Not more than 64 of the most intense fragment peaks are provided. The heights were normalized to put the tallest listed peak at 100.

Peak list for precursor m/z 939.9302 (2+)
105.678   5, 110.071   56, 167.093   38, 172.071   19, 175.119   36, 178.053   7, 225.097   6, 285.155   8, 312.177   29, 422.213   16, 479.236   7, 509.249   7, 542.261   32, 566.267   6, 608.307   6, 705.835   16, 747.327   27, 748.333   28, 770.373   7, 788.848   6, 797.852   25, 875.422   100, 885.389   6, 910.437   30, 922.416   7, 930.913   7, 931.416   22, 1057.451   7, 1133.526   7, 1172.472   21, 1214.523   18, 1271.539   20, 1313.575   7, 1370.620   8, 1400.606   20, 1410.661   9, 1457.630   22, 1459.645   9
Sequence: NGLHSVVDD[Carbamidomethyl]DLDTEHR - 60%; or NGLHSVVDDD[Carbamidomethyl]LDTEHR - 10%; or none of these - 30%
Interpreted peaks for the leading candidate:
y_1 175.12
y_2 312.18
y_4 542.26
y_6 770.37
y_7 885.39
y_8 1057.45
y_9 1172.47
y_10 1271.54
y_11 1370.62
y_12 1457.63
y_13++ 797.85
b_2 172.07
b_3 285.16
b_4 422.21
b_5 509.25
b_6 608.31
y_13-H2O++ 788.85
p-H2O++ 930.91
p-NH3++ 931.42
HS internal 225.10
immonium H 110.07

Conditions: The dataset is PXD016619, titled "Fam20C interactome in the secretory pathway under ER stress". Organism(s): Homo sapiens. Sample conditions: strain: HepG2; material: cells; genotype: FLAG-tagged Fam20C overexpression; extract: anti-FLAG immunoprecipitation, in-gel digest. The proteins underwent trypsin digestion. Acquisition details: instrument Q Exactive, fragmentation HCD.